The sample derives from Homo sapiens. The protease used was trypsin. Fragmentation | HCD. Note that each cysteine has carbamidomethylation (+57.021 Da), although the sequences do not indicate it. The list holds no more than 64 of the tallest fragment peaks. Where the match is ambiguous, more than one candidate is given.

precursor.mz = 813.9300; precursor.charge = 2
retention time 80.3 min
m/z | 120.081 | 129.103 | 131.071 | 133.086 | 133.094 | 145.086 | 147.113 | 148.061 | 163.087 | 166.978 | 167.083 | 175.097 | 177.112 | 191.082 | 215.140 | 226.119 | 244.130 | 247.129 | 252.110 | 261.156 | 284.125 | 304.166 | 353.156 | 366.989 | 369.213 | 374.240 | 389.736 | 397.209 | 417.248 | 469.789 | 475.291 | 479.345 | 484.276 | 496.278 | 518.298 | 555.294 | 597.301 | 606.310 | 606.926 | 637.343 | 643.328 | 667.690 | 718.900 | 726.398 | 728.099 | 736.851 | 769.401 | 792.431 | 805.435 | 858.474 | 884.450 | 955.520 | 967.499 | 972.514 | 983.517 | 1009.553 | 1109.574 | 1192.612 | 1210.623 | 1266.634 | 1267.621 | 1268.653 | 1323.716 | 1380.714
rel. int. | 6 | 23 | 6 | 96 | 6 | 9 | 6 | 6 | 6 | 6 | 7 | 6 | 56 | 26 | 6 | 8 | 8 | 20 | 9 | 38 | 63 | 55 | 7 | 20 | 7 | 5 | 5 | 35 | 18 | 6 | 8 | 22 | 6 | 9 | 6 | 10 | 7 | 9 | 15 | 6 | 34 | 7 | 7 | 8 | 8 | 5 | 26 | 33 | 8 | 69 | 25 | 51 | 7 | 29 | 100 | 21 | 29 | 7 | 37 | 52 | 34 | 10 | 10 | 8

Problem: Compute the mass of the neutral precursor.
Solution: 1625.845 Da, the result of (m/z minus 1.00728) times 2.

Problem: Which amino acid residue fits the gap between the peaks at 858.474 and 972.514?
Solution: Gap 114.040: asparagine (N), residue mass 114.043.

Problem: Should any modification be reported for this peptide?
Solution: Yes, namely carbamylation on the N-terminus.

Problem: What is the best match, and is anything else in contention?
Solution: [Carbamyl]-FLITHNPTNATLNK
Estimated confidence: good

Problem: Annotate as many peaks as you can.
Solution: 147.113 (y1), 261.156 (y2), 374.240 (y3), 475.291 (y4), 858.474 (y8), 972.514 (y9), 1109.574 (y10), 555.294 (y10^2+), 1210.623 (y11), 1323.716 (y12), 718.900 (y13^2+), 191.082 (b1), 304.166 (b2), 417.248 (b3), 518.298 (b4), 769.401 (b6), 967.499 (b8), 129.103 (y1-H2O), 244.130 (y2-NH3), 1192.612 (y11-H2O), 597.301 (y11-NH3^2+), 637.343 (b5-H2O), 163.087 (a1), 353.156 (int(THN)), 120.081 (immonium F)

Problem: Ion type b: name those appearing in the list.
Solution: b1, b2, b3, b4, b6 and b8.

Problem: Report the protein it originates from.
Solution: Protein tyrosine phosphatase type IVA 1 (PTP4A1, Q93096), residues 19 to 32 (other genes whose proteins hold it: 1).

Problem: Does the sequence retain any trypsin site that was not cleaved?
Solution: No.